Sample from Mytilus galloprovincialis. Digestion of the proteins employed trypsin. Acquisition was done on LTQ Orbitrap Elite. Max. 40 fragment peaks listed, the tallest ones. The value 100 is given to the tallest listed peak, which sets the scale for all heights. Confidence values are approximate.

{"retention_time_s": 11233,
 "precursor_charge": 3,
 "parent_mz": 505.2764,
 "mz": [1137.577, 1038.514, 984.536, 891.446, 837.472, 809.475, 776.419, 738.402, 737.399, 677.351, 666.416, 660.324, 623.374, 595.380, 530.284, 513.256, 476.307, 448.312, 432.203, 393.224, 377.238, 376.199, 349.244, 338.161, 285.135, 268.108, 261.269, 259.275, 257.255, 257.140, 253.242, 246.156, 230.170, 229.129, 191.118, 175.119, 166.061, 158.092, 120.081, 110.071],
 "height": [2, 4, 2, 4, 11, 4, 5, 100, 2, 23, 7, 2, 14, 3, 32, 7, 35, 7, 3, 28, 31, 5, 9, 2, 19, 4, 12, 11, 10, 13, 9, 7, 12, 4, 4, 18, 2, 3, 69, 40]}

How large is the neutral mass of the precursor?
The calculation (m/z − 1.00728) × 3 returns 1512.807 Da.

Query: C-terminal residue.
Arginine, R.

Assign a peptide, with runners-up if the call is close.
1. (+229.16)-FVFDVFHFAR	99%

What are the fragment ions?
imm(H) 110.071, imm(F) 120.081, y1-NH3 158.092, y1 175.119, y2-NH3 229.129, intact tag 230.170, y2 246.156, internal FH-CO 257.140, internal FH 285.135, a1 349.244, y3-NH3 376.199, b1 377.238, y3 393.224, internal FHF 432.203, a2 448.312, b2 476.307, y4-NH3 513.256, y4 530.284, a3 595.380, b3 623.374, y5-NH3 660.324, y5 677.351, b4 738.402, y6 776.419, a5 809.475, b5 837.472, y7 891.446, b6 984.536, y8 1038.514, y9 1137.577

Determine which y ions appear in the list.
y1, y2, y3, y4, y5, y6, y7, y8 and y9.

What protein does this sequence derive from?
UDP-N-acetylglucosamine diphosphorylase (MGAL_10B049153, A0A8B6DNN5), residues 391 to 400 (other genes whose proteins hold it: 1).

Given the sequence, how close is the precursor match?
m/z (calc) = 505.2766; error = -0.5 ppm.